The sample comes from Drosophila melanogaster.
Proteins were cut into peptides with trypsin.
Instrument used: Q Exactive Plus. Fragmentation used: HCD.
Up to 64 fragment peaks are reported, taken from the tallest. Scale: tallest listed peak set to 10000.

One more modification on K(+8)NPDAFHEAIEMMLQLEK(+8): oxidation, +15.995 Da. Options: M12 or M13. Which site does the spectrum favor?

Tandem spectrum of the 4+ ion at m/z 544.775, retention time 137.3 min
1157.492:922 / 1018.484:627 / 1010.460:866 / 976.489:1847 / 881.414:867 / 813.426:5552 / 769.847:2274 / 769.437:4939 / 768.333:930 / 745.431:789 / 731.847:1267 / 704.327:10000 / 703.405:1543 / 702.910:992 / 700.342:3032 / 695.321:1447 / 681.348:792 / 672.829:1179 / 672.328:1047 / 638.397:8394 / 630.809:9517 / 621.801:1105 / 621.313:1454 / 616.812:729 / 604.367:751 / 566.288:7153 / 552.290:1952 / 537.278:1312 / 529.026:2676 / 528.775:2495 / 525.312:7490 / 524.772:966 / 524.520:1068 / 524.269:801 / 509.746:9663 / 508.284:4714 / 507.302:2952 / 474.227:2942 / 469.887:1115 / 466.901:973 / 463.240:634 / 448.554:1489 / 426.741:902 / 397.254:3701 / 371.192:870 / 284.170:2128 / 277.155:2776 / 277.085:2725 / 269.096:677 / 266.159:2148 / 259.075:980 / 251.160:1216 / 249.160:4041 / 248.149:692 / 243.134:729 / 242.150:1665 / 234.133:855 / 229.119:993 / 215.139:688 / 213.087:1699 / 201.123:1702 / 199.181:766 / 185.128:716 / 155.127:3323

Site: M12. Peptide: K(+8)NPDAFHEAIEM(ox)MLQLEK(+8). Judged by b12+++ at 469.887, b12++ at 704.327 and y6 at 769.437, the fit is to M12 and not to M13.

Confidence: 99%
Assignments:
b12++: 704.327
b9++: 509.746
b11++: 630.809
y5: 638.397
y4: 525.312
b10++: 566.288
y6: 769.437
y4-NH3: 508.284
y3: 397.254
y1: 155.127
y4-H2O: 507.302
b8++: 474.227
internal-EM(ox): 277.085
precursor-CH4SO++++ isotope: 529.026
precursor-CH4SO++++: 528.775
b13++: 769.847
y2-H2O: 266.159
y2: 284.170
internal-PD: 213.087
internal-LQ: 242.150
b12-H2O++: 695.321
b2: 251.160
b12+++: 469.887
b11-H2O++: 621.801
internal-EM(ox)-H2O: 259.075
internal-QLE: 371.192
b15-H2O++: 881.414
b2-NH3: 234.133
b6: 681.348
internal-IE: 243.134
internal-AI: 185.128
internal-IE-CO: 215.139
b4: 463.240
b9: 1018.484